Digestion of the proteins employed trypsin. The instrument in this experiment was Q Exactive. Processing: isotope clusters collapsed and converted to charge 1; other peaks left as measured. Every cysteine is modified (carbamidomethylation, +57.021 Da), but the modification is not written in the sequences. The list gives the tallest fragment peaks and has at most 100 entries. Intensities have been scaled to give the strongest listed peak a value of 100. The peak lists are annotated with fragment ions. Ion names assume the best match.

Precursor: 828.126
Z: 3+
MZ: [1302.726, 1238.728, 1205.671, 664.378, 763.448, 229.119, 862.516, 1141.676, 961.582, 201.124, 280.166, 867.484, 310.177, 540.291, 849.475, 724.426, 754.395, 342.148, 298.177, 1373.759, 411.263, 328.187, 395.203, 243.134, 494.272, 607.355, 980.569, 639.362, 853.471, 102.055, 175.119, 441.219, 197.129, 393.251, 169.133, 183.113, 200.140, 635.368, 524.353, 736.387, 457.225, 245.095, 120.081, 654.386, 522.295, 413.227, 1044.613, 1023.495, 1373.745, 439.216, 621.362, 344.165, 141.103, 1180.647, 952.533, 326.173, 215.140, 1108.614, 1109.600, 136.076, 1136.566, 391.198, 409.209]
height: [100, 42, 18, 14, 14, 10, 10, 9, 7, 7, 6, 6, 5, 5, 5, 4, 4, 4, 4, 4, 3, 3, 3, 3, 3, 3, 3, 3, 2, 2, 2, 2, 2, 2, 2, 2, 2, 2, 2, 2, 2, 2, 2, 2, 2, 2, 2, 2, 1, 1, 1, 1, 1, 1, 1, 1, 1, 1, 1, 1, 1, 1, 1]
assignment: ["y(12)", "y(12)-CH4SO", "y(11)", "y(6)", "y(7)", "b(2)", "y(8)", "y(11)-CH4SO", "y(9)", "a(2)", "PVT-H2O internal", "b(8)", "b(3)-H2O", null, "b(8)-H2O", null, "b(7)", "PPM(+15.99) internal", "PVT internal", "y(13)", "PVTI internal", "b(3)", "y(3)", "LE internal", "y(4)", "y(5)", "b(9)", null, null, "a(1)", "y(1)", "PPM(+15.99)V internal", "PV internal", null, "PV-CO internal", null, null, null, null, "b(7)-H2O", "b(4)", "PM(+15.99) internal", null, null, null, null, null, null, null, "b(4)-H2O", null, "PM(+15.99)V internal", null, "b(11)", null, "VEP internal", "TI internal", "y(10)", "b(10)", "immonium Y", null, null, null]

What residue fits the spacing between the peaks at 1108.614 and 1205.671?
It works out to 97.057, which fits proline (P) (residue mass 97.053).

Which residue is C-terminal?
R, that is, arginine.

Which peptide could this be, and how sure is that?
EVVEPVTILEAPPM(+15.99)VVVGIVGYR
Estimated probability: 99%
Alternative assignments: none

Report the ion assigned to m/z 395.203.
m/z 395.203 = y(3); the last 3 residues (GYR), charge 1+.

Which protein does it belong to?
Ribosomal protein L3, putative (Tb04.2L9.1330, Q581Q2), residues 122 to 144; it is shared, with other genes numbering 1.

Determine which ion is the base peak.
m/z 1302.726 is identified as y(12), representing the last 12 residues (PPMVVVGIVGYR), charge 1+.